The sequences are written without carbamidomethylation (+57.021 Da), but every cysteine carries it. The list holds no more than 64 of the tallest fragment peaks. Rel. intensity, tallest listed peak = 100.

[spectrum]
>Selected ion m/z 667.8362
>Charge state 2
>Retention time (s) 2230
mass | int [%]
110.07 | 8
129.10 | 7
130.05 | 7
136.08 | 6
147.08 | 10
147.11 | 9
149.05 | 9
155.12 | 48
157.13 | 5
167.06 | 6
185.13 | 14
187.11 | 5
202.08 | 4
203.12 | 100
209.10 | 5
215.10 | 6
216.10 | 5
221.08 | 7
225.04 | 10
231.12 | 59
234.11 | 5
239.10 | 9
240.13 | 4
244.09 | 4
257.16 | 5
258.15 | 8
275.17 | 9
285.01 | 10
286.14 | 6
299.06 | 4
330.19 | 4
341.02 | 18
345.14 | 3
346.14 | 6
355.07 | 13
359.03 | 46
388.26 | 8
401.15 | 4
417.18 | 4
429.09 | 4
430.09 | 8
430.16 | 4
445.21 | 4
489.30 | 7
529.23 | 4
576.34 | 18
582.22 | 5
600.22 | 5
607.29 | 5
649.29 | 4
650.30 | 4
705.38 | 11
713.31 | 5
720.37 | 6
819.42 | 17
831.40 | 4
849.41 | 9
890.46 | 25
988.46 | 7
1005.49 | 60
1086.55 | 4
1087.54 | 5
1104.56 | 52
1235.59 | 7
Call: VMVDANESTIQK
How sure: very high, 99%
Modifications: none
Chemical formula: C55H95N15O21S
Calculated monoisotopic mass: 1333.6548 Da
Backbone bonds with an ion: 11 of 11
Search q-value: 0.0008
From protein: Glycine amidinotransferase, mitochondrial (gatm, Q6PH19)
Organism: Danio rerio
Precursor neutral mass: 1333.658 Da
Order not fixed by the main ion series: none
Peak identities:
129.10	y1-H2O
147.11	y1
187.11	VD-CO internal
203.12	a2
215.10	VD internal
216.10	NE-CO internal
231.12	b2
244.09	NE internal
257.16	y2-H2O
258.15	y2-NH3
275.17	y2
286.14	VDA internal
330.19	b3
346.14	MVD internal
388.26	y3
417.18	MVDA internal
430.16	DANE internal
445.21	b4
489.30	y4
576.34	y5
705.38	y6
819.42	y7
890.46	y8
988.46	y9-NH3
1005.49	y9
1086.55	y10-H2O
1087.54	y10-NH3
1104.56	y10
1235.59	y11

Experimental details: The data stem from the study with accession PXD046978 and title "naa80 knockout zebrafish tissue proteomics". Origin (species): Danio rerio. Zebrafish carrying CRISPR knockout alleles of naa80, the actin N-terminal acetyltransferase, were used to test whether Naa80 acetylates actins in vivo. Skeletal muscle, heart and gut from wild-type, heterozygous and homozygous (two allele) adult fish were analysed by shotgun proteomics to read actin N-terminal acetylation status. Recorded for this sample: material: gut; genotype: wild type. Proteins were proteolysed with trypsin. Measured on Orbitrap Exploris 480 (HCD).